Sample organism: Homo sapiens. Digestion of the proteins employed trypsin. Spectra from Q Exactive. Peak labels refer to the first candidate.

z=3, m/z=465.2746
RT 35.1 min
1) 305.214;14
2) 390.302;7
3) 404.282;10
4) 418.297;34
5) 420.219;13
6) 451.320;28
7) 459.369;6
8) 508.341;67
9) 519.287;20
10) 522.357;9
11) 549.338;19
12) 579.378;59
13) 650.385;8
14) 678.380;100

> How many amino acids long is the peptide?
It contains 7 residues.

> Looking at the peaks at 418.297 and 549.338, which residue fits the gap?
Spacing 131.041 -> methionine (M), residue mass 131.040.

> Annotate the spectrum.
678.380 [b3], 508.341 [y2], 579.378 [y3], 418.297 [b1], 451.320 [y1], 549.338 [b2], 305.214 [cleaved tag], 650.385 [a3], 390.302 [a1]

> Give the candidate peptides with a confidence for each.
[+304.2071]-IMEHAGK[+304.2071], high

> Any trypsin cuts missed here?
None present.

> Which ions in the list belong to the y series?
y1, y2 and y3.

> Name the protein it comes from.
U5 small nuclear ribonucleoprotein 200 kDa helicase (SNRNP200, O75643), residues 712 to 718.

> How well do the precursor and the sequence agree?
Compared with the calculated m/z (465.2754), the error amounts to -1.8 ppm.